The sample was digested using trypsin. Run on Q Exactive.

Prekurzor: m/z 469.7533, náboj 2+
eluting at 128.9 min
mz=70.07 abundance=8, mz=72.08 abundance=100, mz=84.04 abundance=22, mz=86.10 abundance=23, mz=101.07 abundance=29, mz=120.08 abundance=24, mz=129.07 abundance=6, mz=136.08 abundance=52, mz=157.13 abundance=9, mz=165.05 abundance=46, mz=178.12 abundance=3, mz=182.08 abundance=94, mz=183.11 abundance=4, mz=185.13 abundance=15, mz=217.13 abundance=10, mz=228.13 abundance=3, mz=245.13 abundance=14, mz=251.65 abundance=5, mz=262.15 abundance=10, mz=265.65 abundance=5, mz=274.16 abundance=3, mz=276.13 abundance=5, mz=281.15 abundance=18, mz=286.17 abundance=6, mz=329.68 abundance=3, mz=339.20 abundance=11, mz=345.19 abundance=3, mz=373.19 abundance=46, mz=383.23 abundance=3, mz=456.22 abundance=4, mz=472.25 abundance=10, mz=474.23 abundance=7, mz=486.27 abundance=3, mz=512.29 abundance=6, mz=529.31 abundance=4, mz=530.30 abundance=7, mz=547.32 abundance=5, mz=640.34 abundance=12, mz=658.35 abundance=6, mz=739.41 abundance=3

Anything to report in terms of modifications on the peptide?
Modifications to report: none.

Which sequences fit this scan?
IATPFQVY - high

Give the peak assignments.
72.08 imm. V, 182.08 y1+, 136.08 imm. Y, 373.19 int. PFQ, 101.07 imm. Q, 120.08 imm. F, 86.10 imm. L/I, 84.04 imm. Q-NH3, 281.15 y2+, 185.13 b2+, 245.13 int. PF, 640.34 b6-H2O+, 217.13 int. PF-CO, 472.25 int. PFQV, 157.13 a2+, 70.07 imm. P, 530.30 b5+, 474.23 int. TPFQ, 286.17 b3+, 512.29 b5-H2O+, 658.35 b6+, 276.13 int. FQ, 228.13 int. QV, 383.23 b4+, 739.41 b7-H2O+